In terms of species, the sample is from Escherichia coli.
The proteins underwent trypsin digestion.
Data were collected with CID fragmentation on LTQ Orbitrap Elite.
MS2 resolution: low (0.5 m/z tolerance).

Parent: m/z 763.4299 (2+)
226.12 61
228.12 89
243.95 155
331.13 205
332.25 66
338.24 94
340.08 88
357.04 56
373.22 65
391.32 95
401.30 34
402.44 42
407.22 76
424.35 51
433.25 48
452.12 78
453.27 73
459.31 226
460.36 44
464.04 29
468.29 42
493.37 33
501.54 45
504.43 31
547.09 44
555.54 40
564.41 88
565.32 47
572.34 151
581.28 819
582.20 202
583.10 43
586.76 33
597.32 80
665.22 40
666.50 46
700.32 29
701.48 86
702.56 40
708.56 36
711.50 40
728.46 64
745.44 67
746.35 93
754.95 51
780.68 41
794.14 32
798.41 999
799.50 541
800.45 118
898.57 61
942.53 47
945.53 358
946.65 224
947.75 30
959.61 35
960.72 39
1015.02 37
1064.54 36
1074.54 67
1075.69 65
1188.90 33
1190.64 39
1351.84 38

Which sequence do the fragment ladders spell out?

The precursor's neutral mass is 1524.845 Da, given m/z 763.4299 and charge 2+.

y series, read from the C-terminus, starting from water plus a proton (19.018):
y 331.13: +312.11 = maybe R + R
y 459.31: +128.18 = K/Q
y 572.34: +113.03 = L/I
y 701.48: +129.14 = E
y 798.41: +96.93 = P
y 945.53: +147.12 = F
y 1074.54: +129.01 = E
Gap from the last y ion to MH+: 451.31 = residues left unassigned

b ladder, read from the N-terminal end, beginning with a proton (1.007):
b 338.24: +337.23 = residues left unassigned
b 452.12: +113.88 = N
b 581.28: +129.16 = E
b 728.46: +147.18 = F
b 1351.84: +623.38 = residues left unassigned
Last b ion to MH+ minus water: 156.00 = R

Between the cleavages of b 1351.84 and y 331.13, by the precursor mass: 156.11 = a gap, perhaps R, or G + V

Putting the steps together: {337.23}NEFPEL(K/Q){156.11}R. This is not a full sequence. Any L could be I.

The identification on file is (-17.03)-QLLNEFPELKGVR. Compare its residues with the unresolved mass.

337.23 = (-17.03)-QLL (calculated 337.200)
156.11 = GV (calculated 156.090)
Total: 1524.830 Da calculated, 1524.845 Da from the precursor.

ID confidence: confident, 99%
Identified fragments: y3 = 331.13, b3 = 338.24, a4 = 424.35, b4 = 452.12, y4 = 459.31, y4 M+1 = 460.36, y5 = 572.34, b5 = 581.28, b5 M+1 = 582.20, a6 = 700.32, y6 = 701.48, y6 M+1 = 702.56, b6 = 728.46, y7 = 798.41, y7 M+1 = 799.50, y8 = 945.53, y8 M+1 = 946.65, y9 = 1074.54, b12 = 1351.84